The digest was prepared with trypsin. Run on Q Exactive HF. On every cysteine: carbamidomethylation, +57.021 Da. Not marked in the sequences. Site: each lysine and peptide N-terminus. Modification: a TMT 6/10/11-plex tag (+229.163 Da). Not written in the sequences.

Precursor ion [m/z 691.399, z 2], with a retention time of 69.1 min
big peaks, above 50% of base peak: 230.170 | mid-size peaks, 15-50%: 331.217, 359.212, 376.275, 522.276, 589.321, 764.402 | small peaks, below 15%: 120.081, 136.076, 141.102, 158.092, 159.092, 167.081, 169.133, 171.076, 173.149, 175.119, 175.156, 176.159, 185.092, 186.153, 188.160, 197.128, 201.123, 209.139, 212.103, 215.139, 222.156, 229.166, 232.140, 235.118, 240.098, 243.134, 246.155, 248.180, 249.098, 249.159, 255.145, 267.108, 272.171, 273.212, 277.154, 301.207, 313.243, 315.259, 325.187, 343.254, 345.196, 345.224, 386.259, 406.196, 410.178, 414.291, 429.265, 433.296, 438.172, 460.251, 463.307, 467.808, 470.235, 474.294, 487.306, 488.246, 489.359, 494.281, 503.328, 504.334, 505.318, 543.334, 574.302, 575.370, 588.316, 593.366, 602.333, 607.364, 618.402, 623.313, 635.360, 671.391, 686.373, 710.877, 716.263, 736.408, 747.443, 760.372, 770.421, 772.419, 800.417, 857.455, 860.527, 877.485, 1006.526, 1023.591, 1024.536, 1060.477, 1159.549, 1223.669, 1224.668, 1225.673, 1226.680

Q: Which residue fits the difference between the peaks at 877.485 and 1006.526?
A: Taking the difference yields 129.041, in agreement with glutamate (E), residue mass 129.043.

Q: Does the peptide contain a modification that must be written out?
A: Nope.

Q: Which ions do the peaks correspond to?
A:
| m/z | ion |
|---|---|
| 230.170 | cleaved tag |
| 376.275 | y1 |
| 359.212 | b1 |
| 764.402 | b4 |
| 522.276 | b2 |
| 331.217 | a1 |
| 136.076 | imm. Y |
| 635.360 | b3 |
| 505.318 | y2 |
| 618.402 | y3 |
| 494.281 | a2 |
| 877.485 | b5 |
| 747.443 | y4 |
| 1023.591 | y6 |
| 860.527 | y5 |
| 736.408 | a4 |
| 1006.526 | b6 |
| 607.364 | a3 |
| 406.196 | internal-YLE |
| 487.306 | y2-H2O |

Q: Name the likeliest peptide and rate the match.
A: EYLELEK
Confidence: 99%
Alternatives: none